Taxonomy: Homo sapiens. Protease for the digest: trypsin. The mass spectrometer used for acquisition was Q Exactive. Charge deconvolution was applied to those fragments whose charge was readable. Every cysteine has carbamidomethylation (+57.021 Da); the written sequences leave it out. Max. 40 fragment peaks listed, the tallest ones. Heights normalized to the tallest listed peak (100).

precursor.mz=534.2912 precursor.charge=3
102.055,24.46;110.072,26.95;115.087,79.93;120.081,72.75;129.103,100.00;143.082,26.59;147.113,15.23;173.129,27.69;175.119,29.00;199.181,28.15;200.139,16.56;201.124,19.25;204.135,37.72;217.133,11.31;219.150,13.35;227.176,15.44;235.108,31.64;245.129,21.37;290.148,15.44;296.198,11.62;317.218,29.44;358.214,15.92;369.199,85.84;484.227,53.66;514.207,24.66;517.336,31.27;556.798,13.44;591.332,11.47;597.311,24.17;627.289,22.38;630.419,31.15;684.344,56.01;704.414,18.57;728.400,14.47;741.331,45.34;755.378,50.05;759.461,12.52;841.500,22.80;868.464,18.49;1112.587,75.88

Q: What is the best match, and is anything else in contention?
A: [Carbamyl]-VFAKPFLASLDGHR - highly likely

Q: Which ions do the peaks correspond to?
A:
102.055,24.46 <?>;110.072,26.95 <immonium H>;115.087,79.93 <a1+>;120.081,72.75 <immonium F>;129.103,100.00 <?>;143.082,26.59 <b1+>;147.113,15.23 <?>;173.129,27.69 <int SL-CO>;175.119,29.00 <y1+>;199.181,28.15 <?>;200.139,16.56 <int AK>;201.124,19.25 <int SL>;204.135,37.72 <?>;217.133,11.31 <int PF-CO>;219.150,13.35 <?>;227.176,15.44 <?>;235.108,31.64 <?>;245.129,21.37 <int PF>;290.148,15.44 <b2+>;296.198,11.62 <?>;317.218,29.44 <?>;358.214,15.92 <int PFL>;369.199,85.84 <y3+>;484.227,53.66 <y4+>;514.207,24.66 <?>;517.336,31.27 <?>;556.798,13.44 <y10++>;591.332,11.47 <?>;597.311,24.17 <y5+>;627.289,22.38 <?>;630.419,31.15 <?>;684.344,56.01 <y6+>;704.414,18.57 <?>;728.400,14.47 <?>;741.331,45.34 <?>;755.378,50.05 <y7+>;759.461,12.52 <?>;841.500,22.80 <?>;868.464,18.49 <y8+>;1112.587,75.88 <y10+>

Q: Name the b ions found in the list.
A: b1 and b2.

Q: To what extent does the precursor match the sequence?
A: Calculation gives m/z 534.2913, hence an error of -0.2 ppm.

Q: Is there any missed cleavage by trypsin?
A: Zero.